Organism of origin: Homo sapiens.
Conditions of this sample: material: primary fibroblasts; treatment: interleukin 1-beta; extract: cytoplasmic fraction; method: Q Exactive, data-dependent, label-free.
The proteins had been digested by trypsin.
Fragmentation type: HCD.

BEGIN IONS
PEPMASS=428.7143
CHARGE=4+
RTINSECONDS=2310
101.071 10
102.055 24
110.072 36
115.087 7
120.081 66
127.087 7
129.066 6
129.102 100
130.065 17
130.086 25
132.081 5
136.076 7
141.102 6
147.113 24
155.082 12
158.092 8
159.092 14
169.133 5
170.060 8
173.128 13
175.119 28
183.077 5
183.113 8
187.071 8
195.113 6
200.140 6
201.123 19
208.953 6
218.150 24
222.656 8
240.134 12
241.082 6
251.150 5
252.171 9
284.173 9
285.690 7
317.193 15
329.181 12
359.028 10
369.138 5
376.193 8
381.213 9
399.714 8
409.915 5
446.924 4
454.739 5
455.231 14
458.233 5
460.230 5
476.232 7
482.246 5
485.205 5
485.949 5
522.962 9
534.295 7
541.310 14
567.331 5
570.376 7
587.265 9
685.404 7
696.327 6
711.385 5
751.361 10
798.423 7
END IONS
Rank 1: M(ox)LKEWEKFQEEAK (fairly confident, 90%)
PTMs: oxidation on M1; Elemental formula: C77H118N18O24S; Monoisotopic mass: 1710.8287 Da; Matched intensity: 46%; Cleavages seen: 5 of 12; Protein match: Threonine--tRNA ligase 1, cytoplasmic (TARS1, P26639); Organism: Homo sapiens
Fragment ions: 101.07 imm. Q | 102.06 imm. E | 120.08 imm. F | 129.10 y1-H2O | 130.09 y1-NH3 | 147.11 y1 | 159.09 imm. W | 195.11 b3++ | 200.14 y2-H2O | 201.12 y2-NH3 | 218.15 y2 | 329.18 y3-H2O | 476.23 y4 | 587.27 y5-NH3 | 751.36 y6